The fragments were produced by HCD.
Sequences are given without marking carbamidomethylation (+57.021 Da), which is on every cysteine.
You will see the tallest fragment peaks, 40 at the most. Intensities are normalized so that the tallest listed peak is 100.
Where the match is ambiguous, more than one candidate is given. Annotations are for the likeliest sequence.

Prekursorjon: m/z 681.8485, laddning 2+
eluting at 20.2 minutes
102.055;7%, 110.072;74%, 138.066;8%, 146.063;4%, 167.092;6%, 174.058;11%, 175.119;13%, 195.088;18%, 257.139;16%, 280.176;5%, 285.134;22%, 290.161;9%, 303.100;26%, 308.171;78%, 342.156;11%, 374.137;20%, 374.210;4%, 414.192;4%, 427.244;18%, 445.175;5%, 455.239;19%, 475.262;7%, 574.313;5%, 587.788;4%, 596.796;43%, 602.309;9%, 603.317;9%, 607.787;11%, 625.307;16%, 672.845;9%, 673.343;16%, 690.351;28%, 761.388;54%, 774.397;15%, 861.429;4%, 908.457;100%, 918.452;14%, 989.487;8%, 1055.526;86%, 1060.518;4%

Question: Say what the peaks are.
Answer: 110.072 imm(H), 167.092 GH-CO internal, 175.119 y1+, 195.088 GH internal, 257.139 HF-CO internal, 280.176 a3+, 285.134 HF internal, 290.161 b3-H2O+, 308.171 b3+, 342.156 GHF internal, 374.210 y3+, 427.244 a4+, 455.239 b4+, 475.262 y4+, 574.313 a5+, 587.788 y10-H2O++, 596.796 y10++, 602.309 b5+, 603.317 y5+, 625.307 y11++, 672.845 prec-H2O++, 673.343 b6+, 690.351 y6+, 761.388 y7+, 908.457 y8+, 989.487 b9+, 1055.526 y9+, 1060.518 b10+

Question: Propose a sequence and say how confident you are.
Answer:
  IGHFFASQTAQR | 0.99

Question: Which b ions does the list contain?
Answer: b3, b4, b5, b6, b9 and b10.